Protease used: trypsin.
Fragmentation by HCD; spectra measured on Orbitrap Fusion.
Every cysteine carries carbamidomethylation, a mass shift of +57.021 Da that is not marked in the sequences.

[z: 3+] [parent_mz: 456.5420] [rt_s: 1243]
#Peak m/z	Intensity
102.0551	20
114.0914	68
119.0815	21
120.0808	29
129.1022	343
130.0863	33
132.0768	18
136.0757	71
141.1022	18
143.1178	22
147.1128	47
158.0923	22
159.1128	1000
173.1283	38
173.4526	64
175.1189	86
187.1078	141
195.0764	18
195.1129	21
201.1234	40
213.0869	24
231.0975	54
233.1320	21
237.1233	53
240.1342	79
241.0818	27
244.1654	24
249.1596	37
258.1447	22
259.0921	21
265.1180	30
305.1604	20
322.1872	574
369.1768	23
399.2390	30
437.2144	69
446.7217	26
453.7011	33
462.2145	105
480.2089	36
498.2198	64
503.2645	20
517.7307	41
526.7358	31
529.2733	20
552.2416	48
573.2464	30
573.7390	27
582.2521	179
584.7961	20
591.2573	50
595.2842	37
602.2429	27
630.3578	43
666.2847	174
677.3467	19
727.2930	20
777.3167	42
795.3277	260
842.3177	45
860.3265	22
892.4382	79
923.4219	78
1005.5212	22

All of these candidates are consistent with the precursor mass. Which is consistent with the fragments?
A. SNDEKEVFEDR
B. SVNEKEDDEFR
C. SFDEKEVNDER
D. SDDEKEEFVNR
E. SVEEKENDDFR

E.

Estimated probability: 99%
Fragment matches: 175.1189 y_1; 322.1872 y_2; 437.2144 y_3; 552.2416 y_4; 666.2847 y_5; 795.3277 y_6; 923.4219 y_7; 462.2145 y_7++; 526.7358 y_8++; 591.2573 y_9++; 187.1078 b_2; 158.0923 y_1-NH3; 305.1604 y_2-NH3; 777.3167 y_6-H2O; 453.7011 y_7-NH3++; 517.7307 y_8-H2O++; 582.2521 y_9-H2O++; 159.1128 a_2; 231.0975 internal-EE-CO; 240.1342 internal-EK-H2O; 241.0818 internal-EE-H2O; 258.1447 internal-EK; 259.0921 internal-EE; 102.0551 immonium E; 120.0808 immonium F